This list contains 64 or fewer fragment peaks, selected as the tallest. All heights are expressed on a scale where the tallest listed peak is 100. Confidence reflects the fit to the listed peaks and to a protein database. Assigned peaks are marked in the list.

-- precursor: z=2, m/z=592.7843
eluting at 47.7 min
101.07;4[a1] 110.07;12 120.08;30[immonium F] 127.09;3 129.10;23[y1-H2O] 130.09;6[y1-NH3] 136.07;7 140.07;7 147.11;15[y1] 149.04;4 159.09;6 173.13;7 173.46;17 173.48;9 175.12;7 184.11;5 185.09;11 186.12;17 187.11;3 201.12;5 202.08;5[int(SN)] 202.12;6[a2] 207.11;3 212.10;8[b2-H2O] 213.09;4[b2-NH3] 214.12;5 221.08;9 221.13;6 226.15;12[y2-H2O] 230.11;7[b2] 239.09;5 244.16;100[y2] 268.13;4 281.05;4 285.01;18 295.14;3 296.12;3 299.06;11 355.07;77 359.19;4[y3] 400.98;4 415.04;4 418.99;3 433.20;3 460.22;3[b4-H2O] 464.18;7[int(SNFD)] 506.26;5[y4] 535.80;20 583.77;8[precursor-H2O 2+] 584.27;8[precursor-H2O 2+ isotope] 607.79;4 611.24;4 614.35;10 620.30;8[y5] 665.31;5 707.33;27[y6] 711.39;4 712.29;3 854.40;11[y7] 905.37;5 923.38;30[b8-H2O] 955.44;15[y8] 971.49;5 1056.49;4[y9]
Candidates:
1) QTTFSNFDPK, 99%
Modified residues: none | Monoisotopic mass: 1183.5510 Da | Precursor error: +2.6 ppm | Share of listed intensity explained: 51% | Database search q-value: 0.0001 | Residues whose order the peaks leave open: none

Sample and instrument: Taxonomy: Labeo rohita. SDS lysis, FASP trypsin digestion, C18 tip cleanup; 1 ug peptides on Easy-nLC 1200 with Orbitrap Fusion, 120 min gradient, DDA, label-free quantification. Sample details: material: intestine tissue; treatment: vehicle (PBS injection); time: 48 hours post infection. Proteins were subjected to digestion with trypsin. Acquisition details: instrument Orbitrap Fusion, fragmentation HCD.